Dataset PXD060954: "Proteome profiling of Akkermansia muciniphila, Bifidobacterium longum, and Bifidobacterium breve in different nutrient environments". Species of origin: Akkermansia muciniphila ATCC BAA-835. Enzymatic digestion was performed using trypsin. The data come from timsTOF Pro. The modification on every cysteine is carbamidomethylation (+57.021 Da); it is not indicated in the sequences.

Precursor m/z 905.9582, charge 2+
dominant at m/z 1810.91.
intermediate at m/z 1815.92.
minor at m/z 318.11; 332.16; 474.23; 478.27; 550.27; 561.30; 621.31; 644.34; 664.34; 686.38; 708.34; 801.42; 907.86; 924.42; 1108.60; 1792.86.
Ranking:
  HVQLGEEMGLGVADLSR, 90%
Molecular formula: C76H127N23O26S | Error: -1.4 ppm | Explained intensity: 76% | Backbone bonds with an ion: 4 of 16 | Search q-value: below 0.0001 | Protein match: DUF362 domain-containing protein (Amuc_0961, B2UQQ8) | Position in protein: 257-273 | Order not fixed by the main ion series: H1-L4, G5-E6, E7-M8, G9-V12, A13-R17
Peak identities: 478.27 [b4], 561.30 [y5], 664.34 [b6], 924.42 [b8], 1810.91 [precursor]